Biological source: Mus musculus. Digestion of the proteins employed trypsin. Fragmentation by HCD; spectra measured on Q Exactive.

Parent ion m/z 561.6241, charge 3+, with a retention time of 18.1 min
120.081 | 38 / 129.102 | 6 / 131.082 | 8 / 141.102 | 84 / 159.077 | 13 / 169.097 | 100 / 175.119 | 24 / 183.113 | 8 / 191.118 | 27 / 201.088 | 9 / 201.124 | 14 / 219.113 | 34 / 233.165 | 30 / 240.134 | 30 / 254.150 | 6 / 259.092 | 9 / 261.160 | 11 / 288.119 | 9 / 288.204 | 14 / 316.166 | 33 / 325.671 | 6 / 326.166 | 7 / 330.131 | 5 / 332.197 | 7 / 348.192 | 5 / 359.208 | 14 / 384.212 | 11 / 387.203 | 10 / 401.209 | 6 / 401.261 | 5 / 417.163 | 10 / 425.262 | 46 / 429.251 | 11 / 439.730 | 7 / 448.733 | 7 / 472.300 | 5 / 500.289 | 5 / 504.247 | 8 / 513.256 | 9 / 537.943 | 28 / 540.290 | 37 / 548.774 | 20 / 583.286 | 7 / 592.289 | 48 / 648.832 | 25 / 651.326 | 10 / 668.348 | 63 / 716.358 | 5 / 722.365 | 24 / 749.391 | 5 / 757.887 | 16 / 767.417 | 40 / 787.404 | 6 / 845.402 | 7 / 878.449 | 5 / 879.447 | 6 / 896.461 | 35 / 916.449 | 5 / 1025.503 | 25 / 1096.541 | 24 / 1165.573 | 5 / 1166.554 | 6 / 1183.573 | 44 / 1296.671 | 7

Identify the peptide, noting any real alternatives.
APAFLSAEEVQDHLR
Certainty: 0.99

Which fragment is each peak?
169.10: b2, 141.10: a2, 668.35: y5, 592.29: y10(2+), 425.26: y3, 1183.57: y10, 767.42: y6, 120.08: F immonium, 540.29: y4, 896.46: y7, 219.11: internal-AF, 316.17: internal-PAF, 240.13: b3, 233.17: internal-FL-CO, 537.94: y14(3+), 191.12: internal-AF-CO, 648.83: y11(2+), 1025.50: y8, 1096.54: y9, 722.37: y12(2+), 175.12: y1, 548.77: y9(2+), 757.89: y13(2+), 288.20: y2, 359.21: a4, 201.12: internal-LS, 159.08: internal-SA, 429.25: internal-PAFL, 261.16: internal-FL, 384.21: y6(2+), 417.16: internal-SAEE, 387.20: b4, 651.33: y5-NH3, 288.12: internal-SAE, 259.09: internal-EE, 201.09: internal-AE, 513.26: y8(2+), 183.11: internal-LS-H2O, 131.08: internal-SA-CO, 504.25: y8-H2O(2+), 439.73: y7-H2O(2+), 332.20: internal-AFL, 448.73: y7(2+), 583.29: y10-H2O(2+), 326.17: y5-NH3(2+), 325.67: y5-H2O(2+), 1166.55: y10-NH3, 787.40: b8, 879.45: y7-H2O isotope, 500.29: b5, 330.13: internal-AEE, 916.45: b9, 878.45: y7-H2O, 348.19: internal-FLS